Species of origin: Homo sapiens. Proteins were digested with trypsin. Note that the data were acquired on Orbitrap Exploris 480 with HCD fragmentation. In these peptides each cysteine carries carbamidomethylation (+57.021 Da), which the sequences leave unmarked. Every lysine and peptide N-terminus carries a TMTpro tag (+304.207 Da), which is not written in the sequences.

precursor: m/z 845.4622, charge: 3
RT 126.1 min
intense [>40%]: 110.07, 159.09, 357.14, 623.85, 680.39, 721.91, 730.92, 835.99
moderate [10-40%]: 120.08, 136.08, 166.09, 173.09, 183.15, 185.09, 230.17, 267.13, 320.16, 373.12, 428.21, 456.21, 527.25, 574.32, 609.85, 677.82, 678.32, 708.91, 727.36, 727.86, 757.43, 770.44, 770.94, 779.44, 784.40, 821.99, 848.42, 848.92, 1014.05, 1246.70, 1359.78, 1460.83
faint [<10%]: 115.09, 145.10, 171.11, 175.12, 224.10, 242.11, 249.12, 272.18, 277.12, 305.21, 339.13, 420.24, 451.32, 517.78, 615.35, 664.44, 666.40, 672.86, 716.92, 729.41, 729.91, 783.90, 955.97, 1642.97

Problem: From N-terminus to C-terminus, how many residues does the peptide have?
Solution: 21 residues in total.

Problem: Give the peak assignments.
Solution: 166.09 = y1+, 267.13 = y2+, 420.24 = b1+, 517.78 = b6++, 574.32 = b7++, 1246.70 = b8+, 623.85 = b8++, 1359.78 = b9+, 680.39 = b9++, 1460.83 = b10+, 730.92 = b10++, 779.44 = b11++, 835.99 = b12++, 1014.05 = b16++, 249.12 = y2-H2O+, 320.16 = y3-H2O+, 721.91 = b10-H2O++, 770.44 = b11-H2O++, 145.10 = internal-AT-CO, 171.11 = internal-VA, 173.09 = internal-AT, 185.09 = internal-PS, 224.10 = internal-PSG-H2O, 242.11 = internal-PSG, 357.14 = internal-PSGD, 456.21 = internal-PSGDV, 527.25 = internal-PSGDVA, 120.08 = imm. F, 305.21 = tag ion, 770.94 = b11-H2O++ isotope

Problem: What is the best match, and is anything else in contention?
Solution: DSLREELVITPLPSGDVAATF, 99%

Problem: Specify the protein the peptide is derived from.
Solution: GPI-anchor transamidase component PIGT (PIGT, Q969N2), residues 28 to 48.

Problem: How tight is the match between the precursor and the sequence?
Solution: We calculate m/z 845.4606, so the error is +1.9 ppm.